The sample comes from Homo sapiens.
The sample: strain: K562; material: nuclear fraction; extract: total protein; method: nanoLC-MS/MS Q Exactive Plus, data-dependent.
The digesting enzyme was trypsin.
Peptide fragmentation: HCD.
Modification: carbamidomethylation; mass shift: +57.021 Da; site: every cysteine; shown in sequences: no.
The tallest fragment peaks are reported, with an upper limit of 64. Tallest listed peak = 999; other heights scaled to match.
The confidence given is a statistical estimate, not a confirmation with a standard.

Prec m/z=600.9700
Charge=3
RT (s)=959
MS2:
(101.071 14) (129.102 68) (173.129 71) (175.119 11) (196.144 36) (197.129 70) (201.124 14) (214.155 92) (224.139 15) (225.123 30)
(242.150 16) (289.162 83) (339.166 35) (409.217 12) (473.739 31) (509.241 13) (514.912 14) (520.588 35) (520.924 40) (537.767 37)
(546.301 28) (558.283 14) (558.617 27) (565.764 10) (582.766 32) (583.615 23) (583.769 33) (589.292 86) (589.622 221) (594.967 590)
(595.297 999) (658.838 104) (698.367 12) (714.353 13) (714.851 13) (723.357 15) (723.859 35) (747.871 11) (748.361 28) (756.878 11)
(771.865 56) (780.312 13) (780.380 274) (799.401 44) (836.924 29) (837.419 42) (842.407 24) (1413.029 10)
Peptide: QLNENKQERDKENR
Posterior probability: 99%
Close rivals: n/a
Modifications: none; Chemical formula: C71H121N27O28; Monoisotopic mass: 1799.8874 Da; Precursor error: +0.4 ppm; Matched intensity: 77%; Bond coverage: 10 of 13; Observed mass: 1799.888 Da
Matched peaks:
175.12  y(1) +R
289.16  y(2) +N
546.30  y(4) +KE
409.22  y(6)^2 +RD
473.74  y(7)^2 +E
537.77  y(8)^2 +Q
658.84  y(10)^2 +NK
723.36  y(11)^2 +E
780.38  y(12)^2 +N
520.59  y(12)^3
836.92  y(13)^2 +L
558.28  y(13)^3
242.15  b(2) +QL
756.88  b(12)^2
714.35  y(11)-H2O^2
714.85  y(11)-NH3^2
771.87  y(12)-NH3^2
224.14  b(2)-H2O
225.12  b(2)-NH3
339.17  b(3)-NH3
837.42  b(7)-H2O
747.87  b(12)-H2O^2
748.36  b(12)-NH3^2
101.07  a(1)
214.16  a(2)
594.97  parent-H2O^3
595.30  parent-NH3^3
520.92  y(12)^3 isotope
558.62  y(13)^3 isotope